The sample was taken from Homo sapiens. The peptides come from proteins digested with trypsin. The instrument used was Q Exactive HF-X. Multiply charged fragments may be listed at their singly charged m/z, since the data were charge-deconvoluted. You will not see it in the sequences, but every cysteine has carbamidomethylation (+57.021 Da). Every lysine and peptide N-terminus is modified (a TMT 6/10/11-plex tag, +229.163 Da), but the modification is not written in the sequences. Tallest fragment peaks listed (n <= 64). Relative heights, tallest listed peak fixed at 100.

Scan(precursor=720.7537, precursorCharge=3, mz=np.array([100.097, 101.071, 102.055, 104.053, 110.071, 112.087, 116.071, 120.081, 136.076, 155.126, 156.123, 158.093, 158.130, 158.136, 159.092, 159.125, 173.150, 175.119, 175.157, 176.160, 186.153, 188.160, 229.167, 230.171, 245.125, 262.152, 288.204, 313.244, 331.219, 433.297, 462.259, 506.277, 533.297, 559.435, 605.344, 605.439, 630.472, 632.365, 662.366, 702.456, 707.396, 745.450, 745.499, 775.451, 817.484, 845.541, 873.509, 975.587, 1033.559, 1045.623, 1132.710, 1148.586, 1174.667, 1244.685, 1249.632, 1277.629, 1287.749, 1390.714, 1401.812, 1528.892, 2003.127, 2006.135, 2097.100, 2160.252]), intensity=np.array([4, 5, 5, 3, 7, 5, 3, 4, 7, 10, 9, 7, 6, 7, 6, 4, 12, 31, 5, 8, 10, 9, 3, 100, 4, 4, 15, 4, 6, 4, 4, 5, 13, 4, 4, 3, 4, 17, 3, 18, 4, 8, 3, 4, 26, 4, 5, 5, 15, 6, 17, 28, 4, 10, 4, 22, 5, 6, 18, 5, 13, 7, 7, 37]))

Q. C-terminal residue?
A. Arginine (R).

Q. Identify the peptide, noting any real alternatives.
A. TMAVLQIEAEKAELR - confident, 99%

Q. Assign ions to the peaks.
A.
ion	m/z
y1 +R	175.119
y2 +L	288.204
y5 +KAE	845.541
y7 +AE	1045.623
y8 +E	1174.667
y9 +I	1287.749
y11 +LQ	1528.892
b1 +T	331.219
b2 +M	462.259
b3 +A	533.297
b4 +V	632.365
b5 +L	745.450
b6 +Q	873.509
y1-NH3	158.093
precursor	2160.252
Imm-Q	101.071
Imm-E	102.055
Imm-M	104.053
Imm-R-NH3	112.087
cleaved tag	230.171

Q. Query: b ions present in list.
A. b1, b2, b3, b4, b5 and b6.

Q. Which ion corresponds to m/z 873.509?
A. Ion b6 is the peak at m/z 873.509: the first 6 residues (TMAVLQ), charge 1+.